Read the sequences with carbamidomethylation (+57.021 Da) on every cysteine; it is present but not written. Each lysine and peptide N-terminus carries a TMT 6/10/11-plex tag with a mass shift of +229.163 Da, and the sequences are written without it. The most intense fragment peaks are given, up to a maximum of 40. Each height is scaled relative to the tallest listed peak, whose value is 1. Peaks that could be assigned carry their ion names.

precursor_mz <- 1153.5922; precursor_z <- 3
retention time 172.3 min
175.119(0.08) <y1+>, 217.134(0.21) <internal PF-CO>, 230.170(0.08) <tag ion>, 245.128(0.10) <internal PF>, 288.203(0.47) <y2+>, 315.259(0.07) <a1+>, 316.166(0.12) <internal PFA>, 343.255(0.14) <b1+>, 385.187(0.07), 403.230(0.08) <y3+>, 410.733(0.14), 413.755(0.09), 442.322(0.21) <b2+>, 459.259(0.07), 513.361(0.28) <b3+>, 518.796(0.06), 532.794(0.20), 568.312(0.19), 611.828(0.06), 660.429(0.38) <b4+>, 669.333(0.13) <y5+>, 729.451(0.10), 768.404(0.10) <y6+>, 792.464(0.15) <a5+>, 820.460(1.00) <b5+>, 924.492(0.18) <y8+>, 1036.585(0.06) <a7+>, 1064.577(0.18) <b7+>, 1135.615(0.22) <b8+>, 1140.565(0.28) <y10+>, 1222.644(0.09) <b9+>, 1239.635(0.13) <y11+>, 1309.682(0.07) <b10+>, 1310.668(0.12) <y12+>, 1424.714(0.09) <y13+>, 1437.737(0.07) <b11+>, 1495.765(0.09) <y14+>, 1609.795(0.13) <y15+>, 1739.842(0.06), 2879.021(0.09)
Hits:
1) LVAFCPFASSQVALENANAVSEGVVHEDLR (prob. 99%)
Modified residues: only the fixed ones; Intensity explained: 82%; Cleavages seen: 22 of 29; Organism: Homo sapiens

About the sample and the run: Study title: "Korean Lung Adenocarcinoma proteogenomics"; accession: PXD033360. Taxonomy: Homo sapiens. Experimental condition: material: lung tissue; clinical group: never-smoker lung adenocarcinoma without EGFR or ALK alteration; extract: tryptic peptides, high-pH reversed-phase fraction, global proteome; fraction: 11. The protease here was trypsin. Fragmentation: HCD; instrument: Q Exactive.